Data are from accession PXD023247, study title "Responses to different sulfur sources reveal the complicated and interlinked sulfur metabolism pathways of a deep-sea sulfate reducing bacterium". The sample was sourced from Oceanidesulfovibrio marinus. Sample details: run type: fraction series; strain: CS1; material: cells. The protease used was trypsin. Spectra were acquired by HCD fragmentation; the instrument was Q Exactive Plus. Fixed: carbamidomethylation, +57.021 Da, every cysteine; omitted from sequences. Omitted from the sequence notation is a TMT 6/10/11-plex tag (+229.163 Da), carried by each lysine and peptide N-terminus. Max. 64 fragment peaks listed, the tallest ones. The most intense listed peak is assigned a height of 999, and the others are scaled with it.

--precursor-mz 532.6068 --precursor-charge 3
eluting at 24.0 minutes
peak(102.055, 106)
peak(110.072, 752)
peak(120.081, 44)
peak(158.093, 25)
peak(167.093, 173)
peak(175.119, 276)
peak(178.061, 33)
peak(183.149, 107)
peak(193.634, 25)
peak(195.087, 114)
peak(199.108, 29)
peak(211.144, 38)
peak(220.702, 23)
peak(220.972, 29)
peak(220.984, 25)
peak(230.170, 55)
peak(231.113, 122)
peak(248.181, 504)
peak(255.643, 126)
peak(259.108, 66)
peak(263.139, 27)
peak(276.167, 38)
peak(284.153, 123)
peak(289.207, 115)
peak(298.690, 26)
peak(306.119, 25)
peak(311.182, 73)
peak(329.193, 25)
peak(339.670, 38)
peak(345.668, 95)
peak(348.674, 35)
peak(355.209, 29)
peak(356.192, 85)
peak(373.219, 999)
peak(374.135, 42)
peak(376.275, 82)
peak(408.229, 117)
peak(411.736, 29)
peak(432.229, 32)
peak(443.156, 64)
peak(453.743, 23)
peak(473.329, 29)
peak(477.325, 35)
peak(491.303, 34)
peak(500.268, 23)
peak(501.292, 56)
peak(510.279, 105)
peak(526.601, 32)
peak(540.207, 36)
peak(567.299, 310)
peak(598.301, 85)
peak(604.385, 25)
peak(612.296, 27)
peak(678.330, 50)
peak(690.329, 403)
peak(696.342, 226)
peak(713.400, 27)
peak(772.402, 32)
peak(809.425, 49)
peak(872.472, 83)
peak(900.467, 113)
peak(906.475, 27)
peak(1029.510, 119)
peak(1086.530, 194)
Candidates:
  Q(-nh3)FDSPLEGHPTR (leaning, 70%)
  something else (doubtful, 30%)
Measured neutral mass: 1594.799 Da
Peak labels:
m/z 102.055: E immonium
m/z 110.072: H immonium
m/z 120.081: F immonium
m/z 158.093: y1-NH3
m/z 167.093: internal-GH-CO
m/z 175.119: y1
m/z 183.149: internal-PL-CO
m/z 195.087: internal-GH
m/z 199.108: internal-PT
m/z 211.144: internal-PL
m/z 230.170: whole tag
m/z 255.643: y4²⁺
m/z 276.167: y2
m/z 284.153: y5²⁺
m/z 339.670: y6-H2O²⁺
m/z 348.674: y6²⁺
m/z 355.209: y3-H2O
m/z 356.192: y3-NH3
m/z 373.219: y3
m/z 453.743: y8²⁺
m/z 510.279: y4
m/z 526.601: precursor-H2O³⁺
m/z 567.299: y5
m/z 612.296: b9²⁺
m/z 678.330: y6-H2O
m/z 690.329: b4
m/z 696.342: y6
m/z 809.425: y7
m/z 872.472: a6
m/z 900.467: b6
m/z 906.475: y8
m/z 1029.510: b7
m/z 1086.530: b8